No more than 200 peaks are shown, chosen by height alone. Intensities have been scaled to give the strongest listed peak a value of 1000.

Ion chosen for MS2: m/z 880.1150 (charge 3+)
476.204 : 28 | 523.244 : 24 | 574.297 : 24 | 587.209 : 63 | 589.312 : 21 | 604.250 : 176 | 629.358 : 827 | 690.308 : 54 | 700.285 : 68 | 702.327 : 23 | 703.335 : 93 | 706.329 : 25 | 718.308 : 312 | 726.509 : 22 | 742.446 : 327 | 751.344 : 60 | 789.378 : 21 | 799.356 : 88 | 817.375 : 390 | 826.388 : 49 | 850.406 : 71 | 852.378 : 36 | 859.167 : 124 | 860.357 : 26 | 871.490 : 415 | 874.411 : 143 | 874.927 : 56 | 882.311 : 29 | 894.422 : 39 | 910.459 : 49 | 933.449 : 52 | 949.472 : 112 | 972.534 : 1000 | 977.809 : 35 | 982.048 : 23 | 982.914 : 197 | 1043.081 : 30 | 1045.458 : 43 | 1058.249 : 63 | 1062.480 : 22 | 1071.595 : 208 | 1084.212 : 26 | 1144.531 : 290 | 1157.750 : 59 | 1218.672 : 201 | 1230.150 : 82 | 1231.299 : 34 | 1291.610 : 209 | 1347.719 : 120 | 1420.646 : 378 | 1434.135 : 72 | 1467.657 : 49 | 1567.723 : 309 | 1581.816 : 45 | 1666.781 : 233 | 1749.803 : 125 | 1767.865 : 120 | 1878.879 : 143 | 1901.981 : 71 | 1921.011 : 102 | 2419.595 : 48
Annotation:
  629.36 y6
  742.45 y7
  871.49 y8
  972.53 y9
  1071.60 y10
  1218.67 y11
  1347.72 y12
  1921.01 y18
  718.31 b6
  817.38 b7
  874.41 b8
  1045.46 b10
  1144.53 b11
  1291.61 b12
  1420.65 b13
  1567.72 b14
  1666.78 b15
  587.21 b5-H2O
  799.36 b7-H2O
  1749.80 b16-H2O
  1878.88 b17-H2O
  789.38 a7
Candidate sequences:
- EMTDQIVGGNVFEFVTEIPNTVAK, 99%
Elemental formula: C117H184N28O39S
Theoretical neutral mass: 2637.2996 Da
Precursor mass error: +8.9 ppm
Matched intensity: 73%
Cleavages seen: 12 of 23
Precursor neutral mass: 2637.323 Da

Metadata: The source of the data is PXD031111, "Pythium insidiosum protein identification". The biological material was derived from Pythium sp. PV So7. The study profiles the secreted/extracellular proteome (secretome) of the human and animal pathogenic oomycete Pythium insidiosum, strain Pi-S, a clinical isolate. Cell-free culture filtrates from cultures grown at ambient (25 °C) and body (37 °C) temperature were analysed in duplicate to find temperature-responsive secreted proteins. Recorded for this sample: strain: Pi-S; material: cell-free culture filtrate; medium: Sabouraud dextrose broth; time: 7 days; treatment: 37 °C (body temperature). The digestion used trypsin. Acquired on Bruker Daltonics micrOTOF series.